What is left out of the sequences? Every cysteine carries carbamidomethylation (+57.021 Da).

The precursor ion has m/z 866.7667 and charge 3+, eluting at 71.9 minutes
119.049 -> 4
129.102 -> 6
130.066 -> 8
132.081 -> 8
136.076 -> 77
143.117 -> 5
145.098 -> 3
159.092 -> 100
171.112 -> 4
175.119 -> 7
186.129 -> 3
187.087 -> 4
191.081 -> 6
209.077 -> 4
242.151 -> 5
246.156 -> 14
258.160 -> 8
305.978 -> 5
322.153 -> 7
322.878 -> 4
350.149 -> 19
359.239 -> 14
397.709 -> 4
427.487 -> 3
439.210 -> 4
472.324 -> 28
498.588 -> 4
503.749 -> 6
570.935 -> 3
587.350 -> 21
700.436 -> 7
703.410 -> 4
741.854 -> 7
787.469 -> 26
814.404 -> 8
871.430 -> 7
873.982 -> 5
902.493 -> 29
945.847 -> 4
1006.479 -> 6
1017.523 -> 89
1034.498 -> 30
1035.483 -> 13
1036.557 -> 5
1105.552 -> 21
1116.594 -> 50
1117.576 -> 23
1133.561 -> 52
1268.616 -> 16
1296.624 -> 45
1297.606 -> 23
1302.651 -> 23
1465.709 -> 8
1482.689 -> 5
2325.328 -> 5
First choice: GLAVDRSDGYVYWVDDSLDIIAR (high)
Molecular formula: C116H176N30O38 | Precursor mass error: +0.8 ppm | Share of listed intensity explained: 77% | Bond coverage: 17 of 22 | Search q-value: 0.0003 | Protein: Low-density lipoprotein receptor-related protein 2 (LRP2, P98164) | Precursor neutral mass: 2597.278 Da | Residues whose order the peaks leave open: G1-L2, V4-D8
Fragment ions:
159.09 → Imm-W
1017.52 → y_9
136.08 → Imm-Y
1133.56 → b_11
1116.59 → y_10
1296.62 → b_12
1034.50 → b_10
902.49 → y_8
472.32 → y_4
787.47 → y_7
1302.65 → y_11
587.35 → y_5
350.15 → int. YW
246.16 → y_2
359.24 → y_3
1465.71 → y_12
814.40 → b_8
741.85 → b_13(2+)
175.12 → y_1
322.15 → int. YW-CO
700.44 → y_6
871.43 → b_9
1006.48 → b_18(2+)
143.12 → a_2
1482.69 → b_13
242.15 → b_3
171.11 → b_2

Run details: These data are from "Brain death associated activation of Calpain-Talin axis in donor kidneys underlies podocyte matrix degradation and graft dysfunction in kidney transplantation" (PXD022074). Species of origin: Homo sapiens. Protein digestion was performed with trypsin. Mass spectrometer: Q Exactive HF.